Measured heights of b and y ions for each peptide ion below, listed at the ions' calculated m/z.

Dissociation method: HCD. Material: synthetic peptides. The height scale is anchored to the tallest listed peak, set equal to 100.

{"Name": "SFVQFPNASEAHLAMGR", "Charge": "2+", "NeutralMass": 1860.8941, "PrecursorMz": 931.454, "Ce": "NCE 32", "data": {"175.119": [2, "y1"],"232.140": [3, "y2"],"235.108": [30, "b2"],"334.176": [14, "b3"],"363.181": [5, "y3"],"434.218": [8, "y4"],"462.235": [8, "b4"],"547.302": [5, "y5"],"578.780": [2, "y11++"],"609.303": [5, "b5"],"627.306": [22, "y12++"],"684.361": [7, "y6"],"700.841": [11, "y13++"],"755.398": [9, "y7"],"814.404": [1, "y15++"],"820.399": [2, "b7"],"884.441": [5, "y8"],"891.436": [2, "b8"],"971.473": [11, "y9"],"1042.510": [6, "y10"],"1156.553": [8, "y11"],"1253.606": [100, "y12"],"1400.674": [23, "y13"],"1528.733": [7, "y14"]}}

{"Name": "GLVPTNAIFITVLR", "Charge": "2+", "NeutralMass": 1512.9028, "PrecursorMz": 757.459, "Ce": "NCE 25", "data": {"171.113": [13, "b2"],"175.119": [3, "y1"],"270.181": [9, "b3"],"288.203": [2, "y2"],"387.271": [1, "y3"],"488.319": [6, "y4"],"601.403": [5, "y5"],"622.872": [100, "y11++"],"653.362": [1, "b7"],"672.406": [12, "y12++"],"748.472": [20, "y6"],"861.556": [12, "y7"],"932.593": [6, "y8"],"1046.636": [7, "y9"],"1147.683": [5, "y10"],"1244.736": [47, "y11"]}}

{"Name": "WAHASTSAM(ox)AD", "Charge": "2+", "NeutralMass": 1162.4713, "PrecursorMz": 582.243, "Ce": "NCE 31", "data": {"134.045": [24, "y1"],"205.082": [86, "y2"],"352.117": [27, "y3"],"395.183": [20, "b3"],"406.688": [37, "b8++"],"466.220": [21, "b4"],"480.206": [43, "b9++"],"515.724": [5, "b10++"],"553.252": [6, "b5"],"654.299": [9, "b6"],"741.331": [22, "b7"],"812.369": [100, "b8"],"959.404": [53, "b9"]}}

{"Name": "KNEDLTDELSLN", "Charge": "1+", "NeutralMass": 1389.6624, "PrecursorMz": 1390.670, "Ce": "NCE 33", "data": {"133.061": [3, "y1"],"243.145": [13, "b2"],"246.145": [3, "y2"],"333.177": [2, "y3"],"372.188": [23, "b3"],"487.215": [50, "b4"],"600.299": [51, "b5"],"701.346": [40, "b6"],"816.373": [100, "b7"],"945.416": [57, "b8"],"1058.500": [66, "b9"],"1145.532": [41, "b10"],"1258.616": [32, "b11"]}}

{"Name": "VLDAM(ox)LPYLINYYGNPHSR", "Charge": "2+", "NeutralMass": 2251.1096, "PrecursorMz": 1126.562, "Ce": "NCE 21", "data": {"175.119": [6, "y1"],"262.151": [7, "y2"],"496.263": [27, "y4"],"546.259": [26, "b5"],"610.306": [6, "y5"],"659.343": [51, "b6"],"667.327": [17, "y6"],"797.394": [5, "y13++"],"830.390": [15, "y7"],"853.936": [10, "y14++"],"919.459": [10, "b8"],"962.972": [30, "y16++"],"993.454": [10, "y8"],"1020.486": [18, "y17++"],"1032.543": [14, "b9"],"1107.497": [48, "y9"],"1145.627": [19, "b10"],"1220.581": [18, "y10"],"1333.665": [10, "y11"],"1422.734": [6, "b12"],"1593.781": [100, "y13"],"1706.865": [13, "y14"],"1756.861": [15, "b15"]}}

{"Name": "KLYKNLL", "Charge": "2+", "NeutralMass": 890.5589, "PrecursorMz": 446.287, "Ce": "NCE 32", "data": {"132.102": [68, "y1"],"242.186": [27, "b2"],"245.186": [36, "y2"],"324.197": [14, "b5++"],"359.229": [14, "y3"],"380.739": [27, "b6++"],"405.250": [55, "b3"],"487.324": [73, "y4"],"533.345": [41, "b4"],"647.388": [27, "b5"],"650.387": [100, "y5"],"760.472": [18, "b6"],"763.471": [50, "y6"]}}

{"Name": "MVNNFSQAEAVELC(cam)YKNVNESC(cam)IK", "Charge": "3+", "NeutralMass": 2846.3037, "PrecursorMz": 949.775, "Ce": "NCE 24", "data": {"147.113": [3, "y1"],"231.116": [33, "b2"],"345.159": [20, "b3"],"459.202": [23, "b4"],"507.260": [8, "y4"],"606.270": [36, "b5"],"750.345": [11, "y6"],"764.368": [9, "y12++"],"821.361": [6, "b7"],"828.890": [12, "y13++"],"849.413": [7, "y7"],"878.424": [13, "y14++"],"892.398": [6, "b8"],"913.942": [16, "y15++"],"963.456": [10, "y8"],"978.464": [25, "y16++"],"1013.982": [46, "y17++"],"1078.012": [35, "y18++"],"1121.528": [100, "y19++"],"1195.062": [31, "y20++"],"1252.083": [20, "y21++"],"1309.105": [22, "y22++"],"1414.645": [8, "y11"]}}

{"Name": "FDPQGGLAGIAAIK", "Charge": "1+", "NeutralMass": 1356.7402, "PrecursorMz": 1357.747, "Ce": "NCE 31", "data": {"147.113": [10, "y1"],"260.197": [11, "y2"],"331.234": [9, "y3"],"402.271": [37, "y4"],"515.355": [15, "y5"],"572.377": [62, "y6"],"602.257": [11, "b6"],"643.414": [44, "y7"],"715.341": [32, "b7"],"786.378": [28, "b8"],"813.519": [12, "y9"],"843.400": [26, "b9"],"870.541": [21, "y10"],"956.484": [25, "b10"],"1027.521": [16, "b11"],"1095.652": [100, "y12"],"1211.642": [13, "b13"]}}

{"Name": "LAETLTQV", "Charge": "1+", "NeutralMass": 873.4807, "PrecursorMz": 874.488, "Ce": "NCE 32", "data": {"185.128": [62, "b2"],"246.145": [36, "y2"],"314.171": [55, "b3"],"347.193": [45, "y3"],"415.219": [100, "b4"],"460.277": [8, "y4"],"528.303": [34, "b5"],"561.324": [5, "y5"],"629.350": [24, "b6"],"757.409": [7, "b7"]}}

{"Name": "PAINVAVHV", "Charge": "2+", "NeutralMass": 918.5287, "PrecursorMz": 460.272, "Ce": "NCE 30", "data": {"118.086": [25, "y1"],"169.097": [67, "b2"],"255.145": [100, "y2"],"282.181": [18, "b3"],"354.214": [17, "y3"],"396.224": [12, "b4"],"401.732": [22, "b8++"],"425.251": [15, "y4"],"524.319": [10, "y5"],"566.330": [11, "b6"],"638.362": [24, "y6"],"665.398": [12, "b7"],"751.446": [40, "y7"],"822.483": [27, "y8"]}}